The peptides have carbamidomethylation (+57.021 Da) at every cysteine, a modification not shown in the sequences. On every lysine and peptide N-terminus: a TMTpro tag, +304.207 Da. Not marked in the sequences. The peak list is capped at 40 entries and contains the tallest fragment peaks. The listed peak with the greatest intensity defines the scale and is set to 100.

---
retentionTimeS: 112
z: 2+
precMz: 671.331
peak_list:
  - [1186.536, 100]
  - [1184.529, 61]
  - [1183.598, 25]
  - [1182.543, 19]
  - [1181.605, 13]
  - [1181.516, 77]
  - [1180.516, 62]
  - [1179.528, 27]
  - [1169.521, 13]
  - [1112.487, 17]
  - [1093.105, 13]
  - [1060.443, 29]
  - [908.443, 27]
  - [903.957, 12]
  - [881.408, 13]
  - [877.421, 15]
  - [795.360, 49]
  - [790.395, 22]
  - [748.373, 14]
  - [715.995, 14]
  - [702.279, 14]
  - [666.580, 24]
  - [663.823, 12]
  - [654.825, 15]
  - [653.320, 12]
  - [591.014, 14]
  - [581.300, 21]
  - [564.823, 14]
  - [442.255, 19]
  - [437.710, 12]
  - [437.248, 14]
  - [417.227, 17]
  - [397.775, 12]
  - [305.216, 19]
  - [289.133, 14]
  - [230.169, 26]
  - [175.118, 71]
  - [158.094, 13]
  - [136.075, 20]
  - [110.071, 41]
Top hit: CESNLQMR, probability 99%
PTMs: only the fixed ones
Formula: C47[13C]7H93N15[15N]2O18S2
Calculated mass: 1340.6501 Da
Share of listed intensity explained: 22%
Protein: Integrin alpha-3 (ITGA3, P26006)
Position in protein: 621-628
Ion assignments: 175.118: y1 | 748.373: y6 | 877.421: y7 | 795.360: b4 | 908.443: b5 | 158.094: y1-NH3 | 289.133: y2-NH3 | 437.248: a1 | 653.320: a3

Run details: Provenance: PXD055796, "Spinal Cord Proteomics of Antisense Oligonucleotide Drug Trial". Species sampled: Homo sapiens. Conditions of this sample: run type: fraction series; material: spinal cord tissue; extract: high-pH reversed-phase peptide fraction; fraction: 54. Digestion protease: trypsin. Acquisition details: instrument Orbitrap Astral, fragmentation HCD.